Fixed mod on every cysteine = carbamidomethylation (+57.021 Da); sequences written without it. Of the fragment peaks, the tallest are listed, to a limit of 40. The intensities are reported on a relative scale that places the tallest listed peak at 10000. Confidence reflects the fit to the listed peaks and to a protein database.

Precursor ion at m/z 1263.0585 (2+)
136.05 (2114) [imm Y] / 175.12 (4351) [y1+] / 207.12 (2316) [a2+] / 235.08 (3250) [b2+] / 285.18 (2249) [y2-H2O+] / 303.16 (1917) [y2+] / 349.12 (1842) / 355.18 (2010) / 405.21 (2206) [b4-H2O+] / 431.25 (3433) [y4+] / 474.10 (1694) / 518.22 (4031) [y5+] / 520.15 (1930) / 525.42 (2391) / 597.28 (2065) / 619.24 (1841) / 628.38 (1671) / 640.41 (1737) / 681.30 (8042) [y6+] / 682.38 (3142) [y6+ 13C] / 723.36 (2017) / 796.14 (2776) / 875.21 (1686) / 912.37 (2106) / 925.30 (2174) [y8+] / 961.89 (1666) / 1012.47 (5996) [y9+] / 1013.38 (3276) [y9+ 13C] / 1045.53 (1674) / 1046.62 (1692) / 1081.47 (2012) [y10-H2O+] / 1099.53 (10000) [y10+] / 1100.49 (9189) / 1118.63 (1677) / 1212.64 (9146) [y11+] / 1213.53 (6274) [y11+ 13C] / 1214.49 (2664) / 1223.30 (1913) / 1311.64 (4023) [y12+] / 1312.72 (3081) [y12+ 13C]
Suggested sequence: AYTSM[Oxidation]NSSNLEVLSSEDYSGAQR
Assignment confidence: high, 99%
Modified residues: oxidation on M5 | Theoretical neutral mass: 2524.1024 Da | Explained intensity: 64% | Bond coverage: 11 of 22 | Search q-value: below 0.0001 | Species: Mycolicibacterium smegmatis

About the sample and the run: Organism: Mycolicibacterium smegmatis. The peptides result from digestion with trypsin. Instrument for these spectra: Orbitrap Fusion. Low-resolution MS/MS; allow 0.5 m/z on fragment masses.